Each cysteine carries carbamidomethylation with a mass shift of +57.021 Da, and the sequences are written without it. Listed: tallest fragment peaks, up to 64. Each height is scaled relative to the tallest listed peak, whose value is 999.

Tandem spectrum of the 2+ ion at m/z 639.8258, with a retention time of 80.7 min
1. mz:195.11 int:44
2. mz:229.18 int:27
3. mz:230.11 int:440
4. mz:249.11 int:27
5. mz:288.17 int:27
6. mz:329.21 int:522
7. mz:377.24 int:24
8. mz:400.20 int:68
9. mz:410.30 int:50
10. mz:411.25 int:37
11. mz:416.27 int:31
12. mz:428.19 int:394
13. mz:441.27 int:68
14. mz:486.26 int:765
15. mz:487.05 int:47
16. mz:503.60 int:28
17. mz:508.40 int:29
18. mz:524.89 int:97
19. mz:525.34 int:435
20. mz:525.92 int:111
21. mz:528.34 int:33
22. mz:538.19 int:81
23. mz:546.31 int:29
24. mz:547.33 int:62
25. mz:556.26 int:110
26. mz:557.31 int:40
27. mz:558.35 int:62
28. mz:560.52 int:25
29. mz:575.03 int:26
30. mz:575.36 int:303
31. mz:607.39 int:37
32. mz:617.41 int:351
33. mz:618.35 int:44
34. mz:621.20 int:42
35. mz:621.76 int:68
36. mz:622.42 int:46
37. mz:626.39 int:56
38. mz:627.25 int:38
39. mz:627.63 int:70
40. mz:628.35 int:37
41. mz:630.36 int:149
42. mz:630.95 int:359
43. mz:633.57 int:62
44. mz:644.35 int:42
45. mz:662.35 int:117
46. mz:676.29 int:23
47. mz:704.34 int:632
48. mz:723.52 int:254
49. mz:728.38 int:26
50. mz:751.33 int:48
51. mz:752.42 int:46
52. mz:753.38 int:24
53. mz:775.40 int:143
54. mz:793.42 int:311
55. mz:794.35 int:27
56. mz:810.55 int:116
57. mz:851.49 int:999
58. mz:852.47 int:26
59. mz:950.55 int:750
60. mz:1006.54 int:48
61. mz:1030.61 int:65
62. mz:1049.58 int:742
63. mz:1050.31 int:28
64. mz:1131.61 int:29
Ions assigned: 486.26 (y(4)) | 617.41 (y(5)) | 704.34 (y(6)) | 851.49 (y(7)) | 950.55 (y(8)) | 1049.58 (y(9)) | 525.34 (y(9)++) | 230.11 (b(2)) | 329.21 (b(3)) | 428.19 (b(4)) | 575.36 (b(5)) | 662.35 (b(6)) | 793.42 (b(7)) | 410.30 (b(4)-H2O) | 558.35 (b(5)-NH3) | 644.35 (b(6)-H2O) | 775.40 (b(7)-H2O) | 400.20 (a(4)) | 547.33 (a(5)) | 630.95 (parent-H2O++) | 618.35 (y(5) iso1) | 794.35 (b(7) iso1) | 852.47 (y(7) iso1)
Putative peptide: TQVVFSMPVDR
Certainty: near certain, 99%
Chemical formula: C56H91N15O17S
Matched intensity: 77%
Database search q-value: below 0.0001
Source protein: Phospholipase B-like (AB1Y20_011495, A0AB34IJY7)
Location: 328-338
Protein's organism: Prymnesium parvum
Observed mass: 1277.637 Da
Order not shown by the fragments: T1-Q2, P8-R11

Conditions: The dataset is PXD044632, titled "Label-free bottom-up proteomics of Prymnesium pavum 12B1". Sample: Prymnesium parvum. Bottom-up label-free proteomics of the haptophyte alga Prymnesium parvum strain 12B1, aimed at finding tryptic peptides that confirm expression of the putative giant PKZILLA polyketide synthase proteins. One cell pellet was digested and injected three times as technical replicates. Sample conditions: strain: 12B1; material: lyophilized cell pellet; extract: tryptic peptides (urea/SDS lysate). For digestion, trypsin was used. Fragmentation: CID; instrument: Orbitrap Fusion. Fragment tolerance: 0.5 m/z.